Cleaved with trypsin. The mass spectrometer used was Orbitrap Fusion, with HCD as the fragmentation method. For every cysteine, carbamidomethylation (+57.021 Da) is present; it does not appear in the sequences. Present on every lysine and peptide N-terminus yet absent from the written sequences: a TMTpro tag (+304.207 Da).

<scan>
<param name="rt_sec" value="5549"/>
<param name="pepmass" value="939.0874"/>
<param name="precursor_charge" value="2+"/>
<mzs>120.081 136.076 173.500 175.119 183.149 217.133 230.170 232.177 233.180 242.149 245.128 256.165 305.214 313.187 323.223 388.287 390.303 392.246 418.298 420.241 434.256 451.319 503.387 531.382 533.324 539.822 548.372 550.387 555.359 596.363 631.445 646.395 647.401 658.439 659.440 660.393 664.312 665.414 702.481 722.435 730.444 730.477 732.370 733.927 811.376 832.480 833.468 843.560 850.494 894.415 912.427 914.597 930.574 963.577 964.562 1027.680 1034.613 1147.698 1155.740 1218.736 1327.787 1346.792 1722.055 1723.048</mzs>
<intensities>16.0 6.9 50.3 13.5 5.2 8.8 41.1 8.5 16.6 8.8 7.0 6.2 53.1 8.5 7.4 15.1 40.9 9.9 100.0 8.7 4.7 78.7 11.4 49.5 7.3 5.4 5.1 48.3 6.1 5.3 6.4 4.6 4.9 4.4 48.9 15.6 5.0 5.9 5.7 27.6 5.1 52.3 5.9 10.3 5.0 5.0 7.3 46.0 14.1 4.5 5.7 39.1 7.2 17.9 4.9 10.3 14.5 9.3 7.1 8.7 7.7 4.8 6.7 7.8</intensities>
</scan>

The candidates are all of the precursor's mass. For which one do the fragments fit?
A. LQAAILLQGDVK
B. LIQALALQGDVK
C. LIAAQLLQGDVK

LIQALALQGDVK, labeled B. The b and y ion matches total 12 for A, 20 for B and 14 for C.

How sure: 99%
Peak assignments:
int IQ 242.15
int ALA 256.17
tag ion 305.21
int IQA 313.19
a1 390.30
b1 418.30
y1 451.32
a2 503.39
b2 531.38
y2 550.39
a3 631.45
y3-H2O 647.40
b3 659.44
y3 665.41
a4 702.48
y4 722.44
y11++ 730.44
b4 730.48
y5-H2O 832.48
y5-NH3 833.47
b5 843.56
y5 850.49
b6 914.60
p-NH3++ 930.57
y6 963.58
b7 1027.68
y7 1034.61
y8 1147.70
b8 1155.74
y9 1218.74
b10 1327.79
y10 1346.79